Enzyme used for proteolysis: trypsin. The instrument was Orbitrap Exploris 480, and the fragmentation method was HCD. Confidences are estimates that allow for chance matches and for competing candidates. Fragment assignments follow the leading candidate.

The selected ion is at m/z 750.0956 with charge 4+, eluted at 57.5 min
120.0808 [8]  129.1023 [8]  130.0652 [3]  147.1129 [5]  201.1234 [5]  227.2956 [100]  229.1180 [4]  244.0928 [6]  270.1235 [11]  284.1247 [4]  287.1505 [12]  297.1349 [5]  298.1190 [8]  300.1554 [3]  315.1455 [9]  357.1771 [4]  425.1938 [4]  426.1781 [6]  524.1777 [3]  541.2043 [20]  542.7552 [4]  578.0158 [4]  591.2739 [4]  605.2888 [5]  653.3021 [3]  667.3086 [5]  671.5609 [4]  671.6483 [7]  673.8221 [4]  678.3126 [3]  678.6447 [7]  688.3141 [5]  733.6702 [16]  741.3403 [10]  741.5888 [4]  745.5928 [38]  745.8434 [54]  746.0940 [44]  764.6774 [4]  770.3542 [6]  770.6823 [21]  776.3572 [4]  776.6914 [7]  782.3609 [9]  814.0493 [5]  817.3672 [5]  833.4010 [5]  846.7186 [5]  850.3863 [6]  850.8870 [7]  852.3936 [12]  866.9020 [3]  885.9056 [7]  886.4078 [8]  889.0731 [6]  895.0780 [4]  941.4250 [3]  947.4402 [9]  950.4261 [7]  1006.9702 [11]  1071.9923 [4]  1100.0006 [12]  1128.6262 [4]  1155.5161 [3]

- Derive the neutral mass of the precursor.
  That works out to 2996.353 Da: (m/z − 1.00728) × 4.

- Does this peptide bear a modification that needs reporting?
  No modifications to list.

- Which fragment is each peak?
  745.8434 → prec-NH3++++
746.0940 → prec-NH3++++ isotope
745.5928 → prec-H2O++++
541.2043 → b4-NH3
733.6702 → y19+++
852.3936 → y22+++
1100.0006 → y19++
287.1505 → a2
1006.9702 → y17++
315.1455 → b2
947.4402 → y8
886.4078 → y15++ isotope
129.1023 → y1-H2O
298.1190 → b2-NH3
671.6483 → y17+++
776.6914 → y20+++ isotope
850.8870 → y14++ isotope
885.9056 → y15++
950.4261 → y16++
426.1781 → b3-NH3
850.3863 → y14++
244.0928 → internal QD
817.3672 → b14-H2O++
833.4010 → y7
605.2888 → y5
297.1349 → b2-H2O
147.1129 → y1
201.1234 → internal DL-CO
814.0493 → y21+++
895.0780 → y23+++
673.8221 → y11++
776.3572 → y20+++
671.5609 → y23++++
542.7552 → y9++
357.1771 → internal QDL
425.1938 → b3-H2O
229.1180 → internal DL
653.3021 → b5-H2O
866.9020 → b15-H2O++
300.1554 → internal GEI
941.4250 → y16-H2O++
1155.5161 → y20-NH3++

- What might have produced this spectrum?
  QWQDLQGEIEAHTDVYHNLDENSQK (99%)